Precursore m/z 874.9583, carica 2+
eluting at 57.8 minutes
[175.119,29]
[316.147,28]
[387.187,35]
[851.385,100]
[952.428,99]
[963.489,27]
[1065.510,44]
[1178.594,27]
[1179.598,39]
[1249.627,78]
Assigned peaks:
m/z 175.119: y1
m/z 851.385: y7
m/z 952.428: y8
m/z 1065.510: y9
m/z 1178.594: y10
m/z 1249.627: y11
m/z 316.147: b3
m/z 387.187: b4
m/z 1179.598: y10 isotope
Ranking:
1. TDVAIALLTGFDDLER | 99%
Matched intensity: 95%
Backbone bonds with an ion: 8 of 15
Source protein: biotin--[biotin carboxyl-carrier protein] ligase (RAM_04955, A0A9R0NRS6)
Organism: Amycolatopsis mediterranei

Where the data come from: Species of origin: Amycolatopsis mediterranei S699. Experimental condition: material: cells. Digestion: trypsin. The instrument used was Q Exactive.